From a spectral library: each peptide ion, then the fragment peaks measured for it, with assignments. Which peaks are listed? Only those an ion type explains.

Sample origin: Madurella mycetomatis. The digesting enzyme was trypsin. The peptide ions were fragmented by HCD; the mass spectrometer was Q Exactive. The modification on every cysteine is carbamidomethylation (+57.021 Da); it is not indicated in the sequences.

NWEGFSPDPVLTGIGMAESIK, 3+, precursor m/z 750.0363
147.1127  21 = y1+
159.0918  50 = imm W
169.1334  41 = internal PV-CO
173.1283  19 = internal SI-CO
185.0917  13 = internal SP
197.1283  48 = internal PV
201.0867  21 = internal AE
201.1236  16 = internal SI
213.0870  35 = internal PD
215.1377  14 = internal LT
260.1965  17 = y2+
273.1350  68 = a2+
283.1189  15 = b2-H2O+
284.1021  36 = b2-NH3+
300.1197  25 = internal SPD
301.1270  40 = b2+
347.2299  29 = y3+
373.1474  12 = internal WEG
389.1485  14 = internal GMAE
409.2079  16 = internal PDPV
430.1715  33 = b3+
476.2703  16 = y4+
547.3079  29 = y5+
634.2524  13 = b5+
678.3499  15 = y6+
704.2741  19 = b6-NH3+
721.2963  14 = b6+
735.3657  100 = y7+
848.4646  23 = y8+
905.4703  51 = y9+
933.3793  28 = b8+
1006.5292  50 = y10+
1119.6067  35 = y11+
Confidence in the match: 0.99

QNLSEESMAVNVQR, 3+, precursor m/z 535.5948
143.1177  12 = internal AV-CO
158.0925  11 = y1-NH3+
171.1126  8 = internal AV
175.1189  56 = y1+
186.1237  13 = internal VN-CO
199.0715  14 = internal SE-H2O
214.1188  14 = internal VN
217.0820  11 = internal SE
225.0981  13 = b2-H2O+
226.0820  9 = b2-NH3+
243.1092  17 = b2+
285.1567  12 = internal AVN
286.1509  23 = y2-NH3+
303.1782  16 = y2+
338.1828  7 = b3-H2O+
339.1664  12 = b3-NH3+
356.1924  17 = b3+
385.2172  7 = y3-NH3+
402.2450  25 = y3+
425.2144  7 = b4-H2O+
426.1991  8 = b4-NH3+
499.2645  18 = y4-NH3+
516.2891  100 = y4+
554.2563  9 = b5-H2O+
615.3591  74 = y5+
683.2974  8 = b6-H2O+
686.3949  81 = y6+
701.3105  8 = b6+
770.3271  16 = b7-H2O+
788.3417  10 = b7+
817.4365  14 = y7+
Confidence in the match: 0.99

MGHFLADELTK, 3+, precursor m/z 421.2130
147.1130  70 = y1+
230.1500  30 = y2-H2O+
248.1604  100 = y2+
308.1185  15 = b3-H2O+
316.1133  26 = internal ADE
326.1273  100 = b3+
342.1553  65 = internal GHF
343.2336  16 = y3-H2O+
358.1618  26 = internal DEL
361.2435  54 = y3+
429.2006  20 = internal LADE
455.2425  21 = internal GHFL
472.2748  26 = y4-H2O+
490.2880  34 = y4+
605.3130  33 = y5+
676.3488  28 = y6+
936.5057  24 = y8+
Confidence in the match: 0.99

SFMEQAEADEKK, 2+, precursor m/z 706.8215
147.1126  10 = y1+
159.0763  6 = internal AD-CO
187.0712  8 = internal AD
201.0866  7 = internal AE
207.1127  100 = a2+
233.0960  5 = internal ME-CO
235.1074  36 = b2+
240.0972  11 = internal EQ-H2O
245.0756  4 = internal DE
258.1068  7 = internal EQ
261.0915  11 = internal ME
275.2072  16 = y2+
316.1145  8 = internal EAD
386.2386  13 = y3-H2O+
389.1507  6 = internal MEQ
404.2505  11 = y3+
519.2768  6 = y4+
590.3137  12 = y5+
719.3512  9 = y6+
790.3916  25 = y7+
901.4281  15 = y8-NH3+
918.4584  9 = y8+
1029.4753  10 = y9-H2O+
1047.4943  15 = y9+
1178.5374  11 = y10+
Confidence in the match: 0.99

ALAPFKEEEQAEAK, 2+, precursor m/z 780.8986
141.1015  7 = internal AP-CO
147.1128  34 = y1+
157.1337  82 = a2+
167.1187  5 = b2-H2O+
169.0974  19 = internal AP
185.1286  100 = b2+
200.1397  8 = y2-H2O+
201.0873  14 = internal AE
217.1339  55 = internal PF-CO
218.1509  56 = y2+
230.1155  6 = internal EQ-CO
241.0821  7 = internal EE-H2O
245.1280  32 = internal PF
256.1655  17 = b3+
258.1085  10 = internal EQ
259.0919  8 = internal EE
276.1703  16 = internal FK
329.1814  18 = y3-H2O+
347.1937  14 = y3+
373.2226  24 = internal PFK
387.1904  6 = internal KEE
418.2288  22 = y4+
444.2603  8 = internal APFK
502.2624  11 = internal PFKE
528.2739  7 = y5-H2O+
531.2556  16 = y9++
546.2874  13 = y5+
604.7973  13 = y10++
631.3099  17 = internal PFKEE
653.3185  30 = y11++
675.3297  20 = y6+
688.8364  18 = y12++
760.3550  20 = internal PFKEEE
804.3748  27 = y7+
915.4031  23 = y8-H2O+
933.4205  50 = y8+
1061.5182  51 = y9+
1208.5698  20 = y10+
1305.6183  37 = y11+
Confidence in the match: 0.99